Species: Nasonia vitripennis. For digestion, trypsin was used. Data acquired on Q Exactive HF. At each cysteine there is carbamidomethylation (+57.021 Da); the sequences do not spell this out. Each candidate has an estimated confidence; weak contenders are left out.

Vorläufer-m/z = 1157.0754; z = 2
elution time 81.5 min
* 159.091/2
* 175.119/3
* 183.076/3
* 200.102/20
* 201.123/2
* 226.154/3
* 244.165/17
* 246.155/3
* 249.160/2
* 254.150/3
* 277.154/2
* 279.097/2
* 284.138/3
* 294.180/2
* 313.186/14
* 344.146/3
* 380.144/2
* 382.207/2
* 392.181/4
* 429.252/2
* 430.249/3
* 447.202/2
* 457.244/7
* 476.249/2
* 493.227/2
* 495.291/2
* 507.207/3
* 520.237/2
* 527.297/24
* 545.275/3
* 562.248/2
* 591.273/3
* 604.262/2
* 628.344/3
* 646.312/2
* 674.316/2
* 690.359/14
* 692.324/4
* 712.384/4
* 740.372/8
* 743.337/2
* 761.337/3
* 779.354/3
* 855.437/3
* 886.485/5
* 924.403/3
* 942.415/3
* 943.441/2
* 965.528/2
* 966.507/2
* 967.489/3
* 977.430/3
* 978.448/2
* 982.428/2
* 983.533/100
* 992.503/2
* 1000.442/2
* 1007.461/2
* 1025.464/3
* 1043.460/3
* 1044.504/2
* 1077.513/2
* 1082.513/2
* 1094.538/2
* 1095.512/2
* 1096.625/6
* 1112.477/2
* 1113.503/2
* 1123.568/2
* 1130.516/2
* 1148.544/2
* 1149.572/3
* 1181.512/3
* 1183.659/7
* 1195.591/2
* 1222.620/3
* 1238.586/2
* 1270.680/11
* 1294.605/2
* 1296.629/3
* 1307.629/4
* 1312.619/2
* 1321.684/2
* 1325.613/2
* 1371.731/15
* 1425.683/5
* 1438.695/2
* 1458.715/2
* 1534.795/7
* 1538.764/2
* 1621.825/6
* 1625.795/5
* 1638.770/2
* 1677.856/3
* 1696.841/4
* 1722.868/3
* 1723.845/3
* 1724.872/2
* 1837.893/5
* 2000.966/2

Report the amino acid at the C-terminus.
Lysine, i.e. K.

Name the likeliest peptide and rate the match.
AQLYDTSYTSSIPPVYPWPK
Confidence: 0.99

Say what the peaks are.
983.533 y8, 527.297 y4, 200.102 b2, 244.165 y2, 1371.731 y12, 313.186 b3, 690.359 y5, 1270.680 y11, 740.372 internal-PPVYPW, 1534.795 y13, 1183.659 y10, 457.244 internal-PPVY, 1096.625 y9, 1621.825 y14, 886.485 y7, 1837.893 y16, 392.181 internal-LYD, 692.324 b6, 183.076 b2-NH3, 924.403 b8-H2O, 1722.868 y15, 942.415 b8, 284.138 internal-PW, 430.249 y3, 761.337 b7-H2O, 779.354 b7, 1043.460 b9, 591.273 b5, 226.154 y2-H2O, 1025.464 b9-H2O, 476.249 b4, 1312.619 b12-H2O, 1112.477 b10-H2O, 249.160 internal-LY-CO, 493.227 internal-LYDT, 277.154 internal-LY, 294.180 internal-PPV, 159.091 W immonium, 674.316 b6-H2O, 1148.544 parent-NH3^2, 447.202 internal-YPW, 380.144 internal-YDT, 966.507 y8-NH3, 279.097 internal-YD, 201.123 internal-SI, 520.237 internal-QLYD, 2000.966 y17

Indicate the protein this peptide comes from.
Malic enzyme (A0A7M7LK23), residues 633 to 652; the same sequence is also encoded elsewhere (other genes: 1).